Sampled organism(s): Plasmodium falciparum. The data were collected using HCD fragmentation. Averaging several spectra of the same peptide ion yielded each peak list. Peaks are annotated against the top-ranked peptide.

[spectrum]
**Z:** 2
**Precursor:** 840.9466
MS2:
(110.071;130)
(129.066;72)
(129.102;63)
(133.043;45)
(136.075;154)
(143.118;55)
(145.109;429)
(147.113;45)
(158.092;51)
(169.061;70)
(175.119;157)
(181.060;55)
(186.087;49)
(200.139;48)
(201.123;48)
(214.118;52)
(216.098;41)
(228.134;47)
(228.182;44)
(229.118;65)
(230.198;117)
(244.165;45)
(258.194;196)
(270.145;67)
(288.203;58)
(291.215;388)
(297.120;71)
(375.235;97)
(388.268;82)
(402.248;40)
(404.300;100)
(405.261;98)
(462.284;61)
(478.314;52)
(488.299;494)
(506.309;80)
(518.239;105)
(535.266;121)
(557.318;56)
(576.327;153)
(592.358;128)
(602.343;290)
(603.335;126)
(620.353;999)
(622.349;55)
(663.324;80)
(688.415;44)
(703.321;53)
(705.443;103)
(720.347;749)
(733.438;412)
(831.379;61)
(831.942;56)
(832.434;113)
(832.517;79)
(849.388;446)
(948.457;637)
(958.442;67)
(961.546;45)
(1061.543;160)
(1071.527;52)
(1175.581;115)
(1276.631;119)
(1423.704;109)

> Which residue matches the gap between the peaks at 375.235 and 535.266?
Subtraction gives 160.031, which matches the residue mass of cysteine (C) with carbamidomethylation (160.031).

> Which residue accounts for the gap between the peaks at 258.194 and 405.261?
Delta = 147.067; match: phenylalanine (F) (residue mass 147.068).

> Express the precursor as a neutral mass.
1679.879 Da [(m/z − 1.00728) × 2].

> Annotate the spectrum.
mz,ion
620.353,b4
720.347,y6
948.457,y8
488.299,b3-H2O
849.388,y7
145.109,cleaved tag
733.438,b5
602.343,b4-H2O
258.194,b1
1061.543,y9
175.119,y1
592.358,a4
535.266,y4
1276.631,y11
230.198,a1
1175.581,y10
832.434,prec-NH3^2+
1423.704,y12
518.239,y4-NH3
705.443,a5
405.261,b2
375.235,y3
506.309,b3
663.324,y5
229.118,int(VE)
831.379,y7-H2O
288.203,y2
831.942,prec-H2O^2+
703.321,y6-NH3
478.314,a3
158.092,y1-NH3
186.087,int(GQ)
200.139,int(NI-CO)
201.123,int(SI)
228.134,int(NI)
133.043,imm C(cam)
961.546,b7
216.098,int(TN)

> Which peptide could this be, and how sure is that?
{"(itraq4)-LFTNIVEGQC(cam)SIR": 0.99}

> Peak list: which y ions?
y1, y2, y3, y4, y5, y6, y7, y8, y9, y10, y11 and y12.

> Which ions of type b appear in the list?
b1, b2, b3, b4, b5 and b7.

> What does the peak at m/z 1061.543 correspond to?
Peak at m/z 1061.543, assigned y9: the last 9 residues (IVEGQCSIR), charge 1+.